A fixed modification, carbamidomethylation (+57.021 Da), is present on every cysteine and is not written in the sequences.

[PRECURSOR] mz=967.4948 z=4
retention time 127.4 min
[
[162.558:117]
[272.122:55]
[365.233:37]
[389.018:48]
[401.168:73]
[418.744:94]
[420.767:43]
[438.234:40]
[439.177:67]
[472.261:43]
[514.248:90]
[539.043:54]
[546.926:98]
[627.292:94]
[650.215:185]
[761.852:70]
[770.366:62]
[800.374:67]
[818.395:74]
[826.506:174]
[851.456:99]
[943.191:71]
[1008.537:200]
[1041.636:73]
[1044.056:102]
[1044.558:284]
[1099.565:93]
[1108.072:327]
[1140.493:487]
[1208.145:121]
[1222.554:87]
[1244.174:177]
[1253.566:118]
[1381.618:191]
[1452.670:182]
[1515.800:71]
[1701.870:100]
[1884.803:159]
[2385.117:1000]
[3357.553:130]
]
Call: KVHEEEMQELQASLQASQVSVEMDVSKPDLAVALK, probability 90%
Elemental formula: C165H276N44O58S2 | Mass error: +1.5 ppm | Share of listed intensity explained: 45% | Cleavages seen: 13 of 34 | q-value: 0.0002 | Source protein: Low molecular weight neuronal intermediate filament (neff1, A0A6P6MXY0) | Position in protein: 233-267 | Order not shown by the fragments: K1-H3, E4-E9, S17-V19, S20-V21, E22-V25, S26-K27, P28-K35
Fragment ions:
b3	365.233
b10(2+)	627.292
b13-NH3(2+)	761.852
b13(2+)	770.366
b14-NH3(2+)	818.395
y8	826.506
y16(2+)	851.456
y19(2+)	1008.537
y10	1041.636
y20(2+)	1044.056
y21-NH3(2+)	1099.565
y21(2+)	1108.072
b9	1140.493
y23(2+)	1208.145
b10	1253.566
b11	1381.618
b12	1452.670
y14	1515.800

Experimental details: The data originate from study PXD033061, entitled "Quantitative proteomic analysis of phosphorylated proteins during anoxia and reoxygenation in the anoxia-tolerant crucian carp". Derived from Carassius carassius. Conditions of this sample: material: brain; extract: phosphopeptides (TiO2 enrichment). Digestion was done with trypsin. The mass spectrometer was Q Exactive.